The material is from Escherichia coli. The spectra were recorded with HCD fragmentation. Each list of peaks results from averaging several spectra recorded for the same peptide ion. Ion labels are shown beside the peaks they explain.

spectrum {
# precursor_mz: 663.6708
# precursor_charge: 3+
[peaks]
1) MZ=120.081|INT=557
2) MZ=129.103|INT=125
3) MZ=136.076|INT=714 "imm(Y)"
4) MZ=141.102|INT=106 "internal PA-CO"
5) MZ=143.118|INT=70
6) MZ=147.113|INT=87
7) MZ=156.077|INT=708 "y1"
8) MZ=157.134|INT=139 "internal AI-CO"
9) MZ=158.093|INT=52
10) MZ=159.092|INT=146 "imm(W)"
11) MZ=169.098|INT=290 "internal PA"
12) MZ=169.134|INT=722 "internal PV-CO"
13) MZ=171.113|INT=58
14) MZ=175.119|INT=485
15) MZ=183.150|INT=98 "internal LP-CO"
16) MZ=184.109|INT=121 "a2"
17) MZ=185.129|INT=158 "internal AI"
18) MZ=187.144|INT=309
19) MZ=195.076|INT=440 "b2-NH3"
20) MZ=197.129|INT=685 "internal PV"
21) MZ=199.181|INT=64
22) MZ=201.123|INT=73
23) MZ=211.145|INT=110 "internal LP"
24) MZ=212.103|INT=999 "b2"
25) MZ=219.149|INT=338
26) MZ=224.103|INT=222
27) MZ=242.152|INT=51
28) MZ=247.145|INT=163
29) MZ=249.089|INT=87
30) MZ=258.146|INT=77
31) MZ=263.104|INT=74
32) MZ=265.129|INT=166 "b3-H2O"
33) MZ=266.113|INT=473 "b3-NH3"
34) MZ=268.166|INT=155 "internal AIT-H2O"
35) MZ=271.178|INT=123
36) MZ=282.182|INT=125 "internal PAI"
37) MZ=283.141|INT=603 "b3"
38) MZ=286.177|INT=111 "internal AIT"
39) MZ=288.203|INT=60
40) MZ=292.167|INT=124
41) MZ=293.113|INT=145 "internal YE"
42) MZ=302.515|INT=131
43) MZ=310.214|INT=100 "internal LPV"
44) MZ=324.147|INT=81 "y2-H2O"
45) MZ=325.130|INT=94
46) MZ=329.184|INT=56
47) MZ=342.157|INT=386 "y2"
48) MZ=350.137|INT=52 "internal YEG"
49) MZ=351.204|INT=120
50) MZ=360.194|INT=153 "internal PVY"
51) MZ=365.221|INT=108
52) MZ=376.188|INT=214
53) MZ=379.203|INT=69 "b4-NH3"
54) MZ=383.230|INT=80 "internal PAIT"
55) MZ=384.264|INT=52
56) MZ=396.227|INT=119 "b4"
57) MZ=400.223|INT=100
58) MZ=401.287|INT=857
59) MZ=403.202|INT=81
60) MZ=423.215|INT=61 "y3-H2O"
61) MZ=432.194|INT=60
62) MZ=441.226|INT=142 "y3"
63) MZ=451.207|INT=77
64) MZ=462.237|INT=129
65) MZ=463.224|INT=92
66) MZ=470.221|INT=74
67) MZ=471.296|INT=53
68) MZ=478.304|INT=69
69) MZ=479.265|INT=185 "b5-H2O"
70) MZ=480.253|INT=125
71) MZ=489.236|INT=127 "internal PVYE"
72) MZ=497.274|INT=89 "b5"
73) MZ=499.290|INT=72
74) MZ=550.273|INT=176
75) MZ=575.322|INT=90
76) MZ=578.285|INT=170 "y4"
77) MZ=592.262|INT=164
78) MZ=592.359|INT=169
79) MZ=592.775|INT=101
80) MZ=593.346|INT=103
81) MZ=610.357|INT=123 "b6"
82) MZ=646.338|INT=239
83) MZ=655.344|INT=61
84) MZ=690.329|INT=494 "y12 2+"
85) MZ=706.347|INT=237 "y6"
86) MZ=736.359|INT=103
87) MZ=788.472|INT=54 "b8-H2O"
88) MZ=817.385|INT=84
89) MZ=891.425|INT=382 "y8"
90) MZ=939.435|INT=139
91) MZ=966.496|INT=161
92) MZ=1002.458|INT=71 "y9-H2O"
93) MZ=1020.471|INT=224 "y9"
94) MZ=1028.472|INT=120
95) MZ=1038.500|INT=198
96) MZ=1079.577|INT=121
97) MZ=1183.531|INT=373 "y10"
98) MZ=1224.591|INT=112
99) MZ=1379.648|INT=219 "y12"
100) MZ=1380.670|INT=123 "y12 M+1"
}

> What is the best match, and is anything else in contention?
NPAITLPVYEGQGAHVWH [very high]